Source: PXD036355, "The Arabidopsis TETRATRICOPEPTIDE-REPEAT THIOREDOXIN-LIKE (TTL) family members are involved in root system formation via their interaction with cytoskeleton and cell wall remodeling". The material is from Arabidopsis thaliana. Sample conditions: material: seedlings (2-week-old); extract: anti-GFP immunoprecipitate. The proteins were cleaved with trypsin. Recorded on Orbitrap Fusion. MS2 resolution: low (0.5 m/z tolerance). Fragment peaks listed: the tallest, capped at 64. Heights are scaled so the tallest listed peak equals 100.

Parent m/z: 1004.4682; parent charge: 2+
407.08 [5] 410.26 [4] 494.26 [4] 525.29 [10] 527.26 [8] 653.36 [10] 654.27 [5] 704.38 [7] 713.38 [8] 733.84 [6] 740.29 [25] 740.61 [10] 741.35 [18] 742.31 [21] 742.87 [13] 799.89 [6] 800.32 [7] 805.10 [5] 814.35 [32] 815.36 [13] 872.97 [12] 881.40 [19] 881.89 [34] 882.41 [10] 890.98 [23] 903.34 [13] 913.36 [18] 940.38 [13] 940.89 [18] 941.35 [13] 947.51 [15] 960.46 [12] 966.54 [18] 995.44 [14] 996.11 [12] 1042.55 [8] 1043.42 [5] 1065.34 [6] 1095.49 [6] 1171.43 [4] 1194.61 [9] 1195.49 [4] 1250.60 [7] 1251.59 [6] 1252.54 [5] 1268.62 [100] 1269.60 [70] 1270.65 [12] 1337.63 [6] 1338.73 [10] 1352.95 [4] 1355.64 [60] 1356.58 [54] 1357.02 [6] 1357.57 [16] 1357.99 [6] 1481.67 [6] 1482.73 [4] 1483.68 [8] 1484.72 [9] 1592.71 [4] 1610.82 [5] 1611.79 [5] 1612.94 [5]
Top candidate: FVYDKSPEEVTGEEH(cam)GK
Assignment confidence: likely
Alternatives: FVYDKSPEEVTGEEHGK(cam) (unlikely)
Measured neutral mass: 2006.922 Da
Peaks accounted for for the leading candidate:
- b3, 410.26
- b4, 525.29
- y4, 527.26
- b5, 653.36
- b5 13C, 654.27
- y6, 713.38
- b6, 740.29
- y13^2, 742.31
- y14^2, 799.89
- y7, 814.35
- y7 13C, 815.36
- y15^2, 881.89
- y8, 913.36
- b8, 966.54
- precursor-18^2, 995.44
- y9, 1042.55
- y9 13C, 1043.42
- b9, 1095.49
- y10, 1171.43
- b10, 1194.61
- b10 13C, 1195.49
- y11-18, 1250.60
- y11, 1268.62
- y11 13C, 1269.60
- y12-18, 1337.63
- y12-17, 1338.73
- y12, 1355.64
- y12 13C, 1356.58
- b13, 1481.67
- b13 13C, 1482.73
- y13, 1483.68
- y13 13C, 1484.72
- b14-18, 1592.71
- b14, 1610.82
- b14 13C, 1611.79